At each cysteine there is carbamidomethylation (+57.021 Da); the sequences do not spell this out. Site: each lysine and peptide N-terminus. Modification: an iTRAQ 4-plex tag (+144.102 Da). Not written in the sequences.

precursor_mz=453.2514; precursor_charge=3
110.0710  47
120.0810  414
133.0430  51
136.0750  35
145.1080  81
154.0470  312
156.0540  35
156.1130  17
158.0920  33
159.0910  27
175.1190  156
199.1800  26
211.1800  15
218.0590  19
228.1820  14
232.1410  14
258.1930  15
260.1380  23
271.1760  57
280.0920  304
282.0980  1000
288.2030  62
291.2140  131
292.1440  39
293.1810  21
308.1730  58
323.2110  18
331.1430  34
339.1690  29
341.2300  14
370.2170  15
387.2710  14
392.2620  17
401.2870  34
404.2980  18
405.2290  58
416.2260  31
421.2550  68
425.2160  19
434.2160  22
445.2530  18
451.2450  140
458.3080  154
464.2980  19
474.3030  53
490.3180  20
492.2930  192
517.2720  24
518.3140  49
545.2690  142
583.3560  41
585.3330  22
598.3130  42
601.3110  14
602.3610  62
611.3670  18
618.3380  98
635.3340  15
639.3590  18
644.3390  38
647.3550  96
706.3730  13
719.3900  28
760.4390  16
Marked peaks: [(175.1190, "y(1)"), (288.2030, "y(2)"), (401.2870, "y(3)"), (458.3080, "y(4)"), (618.3380, "y(5)"), (719.3900, "y(6)"), (308.1730, "b(1)"), (421.2550, "b(2)"), (492.2930, "b(3)"), (639.3590, "b(4)"), (158.0920, "y(1)-NH3"), (271.1760, "y(2)-NH3"), (601.3110, "y(5)-NH3"), (425.2160, "y(7)-NH3^2"), (464.2980, "a(3)"), (611.3670, "a(4)"), (331.1430, "internal CGL"), (120.0810, "F immonium"), (133.0430, "C(cam) immonium"), (136.0750, "Y immonium"), (145.1080, "cleaved tag")]
ID: YLAFTCGLIR
How sure: confident
Formula: C60[13C]3H100N15[15N]O15S
Error: -1.6 ppm
Backbone bonds with an ion: 9 of 9
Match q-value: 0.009
Species: Mus musculus
Measured neutral mass: 1356.732 Da
Order not fixed by the main ion series: none

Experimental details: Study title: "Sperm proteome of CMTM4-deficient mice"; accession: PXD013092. The specimen is from Mus musculus. Sample details: material: sperm; itraq mix: Cmtm4 knockout and wild type. The sample was digested using trypsin. Measured on Q Exactive.